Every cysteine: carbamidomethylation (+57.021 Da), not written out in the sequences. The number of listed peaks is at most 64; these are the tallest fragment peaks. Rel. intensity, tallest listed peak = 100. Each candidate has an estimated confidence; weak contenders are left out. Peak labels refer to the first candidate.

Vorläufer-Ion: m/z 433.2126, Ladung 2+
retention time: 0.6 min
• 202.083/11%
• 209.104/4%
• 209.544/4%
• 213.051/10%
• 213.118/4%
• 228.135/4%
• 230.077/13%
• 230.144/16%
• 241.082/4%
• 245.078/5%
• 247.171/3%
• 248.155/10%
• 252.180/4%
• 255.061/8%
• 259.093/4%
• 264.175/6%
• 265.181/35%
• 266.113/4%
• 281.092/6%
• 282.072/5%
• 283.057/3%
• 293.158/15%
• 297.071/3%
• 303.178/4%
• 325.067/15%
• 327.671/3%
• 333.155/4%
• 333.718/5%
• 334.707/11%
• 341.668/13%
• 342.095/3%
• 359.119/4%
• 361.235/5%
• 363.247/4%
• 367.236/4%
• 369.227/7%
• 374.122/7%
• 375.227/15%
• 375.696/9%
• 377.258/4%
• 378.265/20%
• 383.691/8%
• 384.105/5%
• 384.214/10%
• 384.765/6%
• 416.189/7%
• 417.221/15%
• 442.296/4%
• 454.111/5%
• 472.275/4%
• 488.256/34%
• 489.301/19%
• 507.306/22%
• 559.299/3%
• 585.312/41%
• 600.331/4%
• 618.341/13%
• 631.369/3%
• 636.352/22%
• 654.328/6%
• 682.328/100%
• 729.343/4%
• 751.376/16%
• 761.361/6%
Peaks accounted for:
265.181	y2+
378.265	y3+
507.306	y4+
636.352	y5+
751.376	y6+
230.077	b2+
359.119	b3+
247.171	y2-H2O+
248.155	y2-NH3+
361.235	y3-NH3+
489.301	y4-H2O+
618.341	y5-H2O+
213.051	b2-NH3+
342.095	b3-NH3+
202.083	a2+
374.122	internal-DEE
Proposed peptides:
- NDEELNK[Label:2H(4)] 0.99
Mods: a SILAC label on K7 | Chemical formula: C34H52[2H]4N10O16 | Calculated monoisotopic mass: 864.4127 Da | Error: -2.3 ppm | Backbone bonds with an ion: 5 of 6

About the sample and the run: The sample analysed here came from Homo sapiens. Sample details: strain: Jurkat (CD22BBz CAR clone) co-incubated with NALM6; material: cells; time: 15 min co-incubation; extract: phosphopeptides (TiO2 and Fe-NTA enrichment); fraction: high pH fraction 5. Proteolysis: trypsin. Spectra were recorded on Q Exactive HF-X using HCD fragmentation.